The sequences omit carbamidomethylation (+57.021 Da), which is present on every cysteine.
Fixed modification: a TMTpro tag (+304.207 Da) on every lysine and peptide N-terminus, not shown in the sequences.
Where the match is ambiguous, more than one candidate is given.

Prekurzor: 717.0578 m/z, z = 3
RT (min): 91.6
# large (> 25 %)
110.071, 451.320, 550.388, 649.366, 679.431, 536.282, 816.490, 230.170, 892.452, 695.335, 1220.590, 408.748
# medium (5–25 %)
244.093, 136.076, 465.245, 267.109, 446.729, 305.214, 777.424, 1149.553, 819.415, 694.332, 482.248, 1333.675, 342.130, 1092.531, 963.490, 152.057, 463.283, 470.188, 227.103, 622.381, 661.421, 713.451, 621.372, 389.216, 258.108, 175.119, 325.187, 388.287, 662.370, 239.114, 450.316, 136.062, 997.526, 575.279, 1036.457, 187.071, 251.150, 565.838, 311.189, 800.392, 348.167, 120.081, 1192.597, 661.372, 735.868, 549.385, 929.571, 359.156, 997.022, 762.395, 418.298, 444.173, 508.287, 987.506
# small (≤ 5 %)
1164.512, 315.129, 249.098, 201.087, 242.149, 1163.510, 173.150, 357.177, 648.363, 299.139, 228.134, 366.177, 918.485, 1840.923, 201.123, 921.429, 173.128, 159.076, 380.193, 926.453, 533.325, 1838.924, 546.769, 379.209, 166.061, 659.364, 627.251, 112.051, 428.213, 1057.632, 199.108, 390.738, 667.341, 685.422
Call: CAIQDAEGAIHEVK (very high)
Chemical formula: C80[13C]14H155N21[15N]4O29S | Calculated mass: 2148.1494 Da | Error: +1.0 ppm | Intensity explained: 64% | Taxon: Homo sapiens | Termini: one end was not made by the enzyme | Order not shown by the fragments: none
Ions assigned:
ion	m/z
y1	451.32
y2	550.39
y3	679.43
y4	816.49
y4 2+	408.75
y5	929.57
y7	1057.63
b1	465.25
b2	536.28
b3	649.37
b4	777.42
b5	892.45
b6	963.49
b7	1092.53
b8	1149.55
b9	1220.59
b10	1333.68
b11 2+	735.87
b12 2+	800.39
y3-H2O	661.42
a2	508.29
a3	621.37
a9	1192.60
int. DA-CO	159.08
int. DA	187.07
int. AE	201.09
int. HE-CO	239.11
int. IQ	242.15
int. QD	244.09
int. HE-H2O	249.10
int. IH	251.15
int. AEG	258.11
int. HE	267.11
int. QDA	315.13
int. HEV-H2O	348.17
int. IQD	357.18
int. HEV	366.18
int. GAIH	379.21
int. IHE	380.19
int. AIQD	428.21
int. QDAE	444.17
Imm-H	110.07
intact tag	305.21

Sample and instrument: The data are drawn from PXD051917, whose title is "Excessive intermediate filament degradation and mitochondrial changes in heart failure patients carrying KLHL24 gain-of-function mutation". The sample derives from Homo sapiens. Cleavage enzyme: trypsin. Instrument used: Orbitrap Exploris 480. Fragmentation used: HCD.